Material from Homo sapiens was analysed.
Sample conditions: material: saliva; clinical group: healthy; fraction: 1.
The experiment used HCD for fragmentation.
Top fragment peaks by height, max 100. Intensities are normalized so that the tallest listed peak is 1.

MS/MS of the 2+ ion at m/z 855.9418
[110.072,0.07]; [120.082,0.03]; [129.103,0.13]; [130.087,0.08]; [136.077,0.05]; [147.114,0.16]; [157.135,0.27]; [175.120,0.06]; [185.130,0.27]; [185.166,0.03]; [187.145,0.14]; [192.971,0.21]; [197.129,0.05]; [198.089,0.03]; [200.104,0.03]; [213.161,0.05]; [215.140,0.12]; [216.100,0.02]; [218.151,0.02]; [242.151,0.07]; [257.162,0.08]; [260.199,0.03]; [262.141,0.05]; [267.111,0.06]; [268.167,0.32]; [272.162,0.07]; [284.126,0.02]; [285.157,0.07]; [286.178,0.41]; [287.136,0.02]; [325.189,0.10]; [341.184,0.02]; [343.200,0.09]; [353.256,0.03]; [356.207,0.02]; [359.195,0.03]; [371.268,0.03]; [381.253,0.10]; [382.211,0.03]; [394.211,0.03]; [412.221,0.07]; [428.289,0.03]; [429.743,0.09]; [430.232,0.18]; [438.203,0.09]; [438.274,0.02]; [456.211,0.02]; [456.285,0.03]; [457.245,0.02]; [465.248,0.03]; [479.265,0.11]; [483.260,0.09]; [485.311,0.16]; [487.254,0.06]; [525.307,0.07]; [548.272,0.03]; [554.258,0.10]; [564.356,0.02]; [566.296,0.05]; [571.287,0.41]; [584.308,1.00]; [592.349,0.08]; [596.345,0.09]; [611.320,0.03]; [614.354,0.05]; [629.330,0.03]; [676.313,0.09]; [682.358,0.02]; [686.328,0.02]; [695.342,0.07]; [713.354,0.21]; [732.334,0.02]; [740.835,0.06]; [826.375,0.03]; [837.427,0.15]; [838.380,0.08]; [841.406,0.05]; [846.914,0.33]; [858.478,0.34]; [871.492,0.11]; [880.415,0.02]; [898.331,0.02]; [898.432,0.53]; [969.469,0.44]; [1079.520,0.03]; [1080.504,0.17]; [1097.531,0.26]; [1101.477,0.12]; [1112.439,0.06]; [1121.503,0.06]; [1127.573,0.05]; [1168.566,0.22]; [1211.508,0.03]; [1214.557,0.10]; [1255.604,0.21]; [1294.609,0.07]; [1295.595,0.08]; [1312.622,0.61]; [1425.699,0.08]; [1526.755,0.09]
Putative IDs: {"AITLGSAQAGQEPGPGEK": "99%"}
Monoisotopic mass: 1709.8584 Da | Precursor mass error: +6.2 ppm | Explained intensity: 64% | Backbone bonds with an ion: 14 of 17 | From protein: Ras-related protein Rab-25 (RAB25, P57735) | Order not shown by the fragments: A1-I2, P15-E17
Peak assignments: 147.114 -> y1; 430.232 -> y4; 487.254 -> y5; 584.308 -> y6; 713.354 -> y7; 841.406 -> y8; 898.432 -> y9; 969.469 -> y10; 1097.531 -> y11; 1168.566 -> y12; 1255.604 -> y13; 1312.622 -> y14; 1425.699 -> y15; 1526.755 -> y16; 185.130 -> b2; 286.178 -> b3; 456.285 -> b5; 614.354 -> b7; 1127.573 -> b12; 129.103 -> y1-H2O; 130.087 -> y1-NH3; 412.221 -> y4-H2O; 566.296 -> y6-H2O; 695.342 -> y7-H2O; 880.415 -> y9-H2O; 1079.520 -> y11-H2O; 1080.504 -> y11-NH3; 1294.609 -> y14-H2O; 1295.595 -> y14-NH3; 268.167 -> b3-H2O; 381.253 -> b4-H2O; 438.274 -> b5-H2O; 525.307 -> b6-H2O; 596.345 -> b7-H2O; 157.135 -> a2; 428.289 -> a5; 187.145 -> internal-IT-CO; 197.129 -> internal-IT-H2O; 198.089 -> internal-GSA-H2O; 200.104 -> internal-AQ; 215.140 -> internal-IT; 216.100 -> internal-GSA; 272.162 -> internal-TLG; 284.126 -> internal-EPG; 287.136 -> internal-SAQ; 359.195 -> internal-TLGS; 438.203 -> internal-PGPGE